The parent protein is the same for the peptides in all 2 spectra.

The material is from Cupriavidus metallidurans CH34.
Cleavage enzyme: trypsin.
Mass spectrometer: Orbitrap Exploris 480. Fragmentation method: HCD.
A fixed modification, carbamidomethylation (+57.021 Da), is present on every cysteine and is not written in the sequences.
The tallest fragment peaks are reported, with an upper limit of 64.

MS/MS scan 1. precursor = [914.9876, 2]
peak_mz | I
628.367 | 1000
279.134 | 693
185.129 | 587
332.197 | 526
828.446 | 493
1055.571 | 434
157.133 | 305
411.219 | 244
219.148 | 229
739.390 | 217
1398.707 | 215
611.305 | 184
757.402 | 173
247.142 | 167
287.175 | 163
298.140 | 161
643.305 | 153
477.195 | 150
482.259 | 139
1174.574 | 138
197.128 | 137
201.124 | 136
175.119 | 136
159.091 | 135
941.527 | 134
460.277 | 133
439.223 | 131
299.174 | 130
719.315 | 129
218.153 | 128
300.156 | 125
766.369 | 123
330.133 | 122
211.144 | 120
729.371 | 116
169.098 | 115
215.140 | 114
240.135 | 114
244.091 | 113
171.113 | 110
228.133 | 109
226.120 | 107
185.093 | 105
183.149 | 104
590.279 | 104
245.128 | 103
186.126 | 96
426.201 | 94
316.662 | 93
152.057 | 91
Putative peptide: ALFVDDINIAEPAELAK, confident
Peak assignments:
| m/z | ion |
|---|---|
| 157.133 | a_2 |
| 169.098 | internal-PA |
| 185.129 | b_2 |
| 201.124 | y_2-NH3 |
| 218.153 | y_2 |
| 219.148 | internal-FV-CO |
| 228.133 | internal-IN |
| 247.142 | internal-FV |
| 298.140 | internal-AEP |
| 332.197 | b_3 |
| 460.277 | y_4 |
| 477.195 | internal-FVDD |
| 482.259 | internal-PAELA |
| 628.367 | y_6 |
| 643.305 | b_6-H2O |
| 757.402 | y_7 |
| 828.446 | y_8 |
| 941.527 | y_9 |
| 1055.571 | y_10 |
| 1398.707 | y_13 |

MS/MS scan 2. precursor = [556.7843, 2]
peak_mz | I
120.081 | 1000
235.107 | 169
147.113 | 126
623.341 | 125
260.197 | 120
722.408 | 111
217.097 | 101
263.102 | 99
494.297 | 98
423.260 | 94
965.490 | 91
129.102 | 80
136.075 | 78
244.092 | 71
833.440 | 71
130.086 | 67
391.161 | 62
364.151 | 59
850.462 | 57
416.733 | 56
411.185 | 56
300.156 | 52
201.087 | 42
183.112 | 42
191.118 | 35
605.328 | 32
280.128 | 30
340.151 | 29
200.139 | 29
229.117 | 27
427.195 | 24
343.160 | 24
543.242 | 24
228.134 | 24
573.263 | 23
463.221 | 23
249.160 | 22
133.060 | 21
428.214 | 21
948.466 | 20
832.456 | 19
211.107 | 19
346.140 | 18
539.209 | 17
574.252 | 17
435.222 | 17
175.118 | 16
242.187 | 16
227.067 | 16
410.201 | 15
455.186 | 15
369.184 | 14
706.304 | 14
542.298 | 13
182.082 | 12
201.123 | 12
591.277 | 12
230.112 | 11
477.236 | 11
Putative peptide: FDQVEAYLK, confident
Peak assignments:
| m/z | ion |
|---|---|
| 120.081 | imm(F) |
| 129.102 | y_1-H2O |
| 130.086 | y_1-NH3 |
| 136.075 | imm(Y) |
| 147.113 | y_1 |
| 200.139 | internal-QV-CO |
| 201.087 | internal-EA |
| 201.123 | internal-VE-CO |
| 211.107 | internal-VE-H2O |
| 228.134 | internal-QV |
| 229.117 | internal-VE |
| 235.107 | a_2 |
| 242.187 | y_2-H2O |
| 244.092 | internal-DQ |
| 260.197 | y_2 |
| 263.102 | b_2 |
| 300.156 | internal-VEA |
| 343.160 | internal-DQV |
| 346.140 | internal-EAY-H2O |
| 364.151 | internal-EAY |
| 391.161 | b_3 |
| 416.733 | y_7-H2O++ |
| 423.260 | y_3 |
| 428.214 | internal-QVEA |
| 463.221 | internal-VEAY |
| 477.236 | internal-EAYL |
| 494.297 | y_4 |
| 605.328 | y_5-H2O |
| 623.341 | y_5 |
| 722.408 | y_6 |
| 832.456 | y_7-H2O |
| 833.440 | y_7-NH3 |
| 850.462 | y_7 |
| 948.466 | y_8-NH3 |
| 965.490 | y_8 |

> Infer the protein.
2-hydroxychromene-2-carboxylate isomerase (Rmet_0109, Q1LS81).

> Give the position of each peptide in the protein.
ALFVDDINIAEPAELAK (117-133), FDQVEAYLK (189-197).

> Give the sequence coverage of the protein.
12% (26 of 219 residues).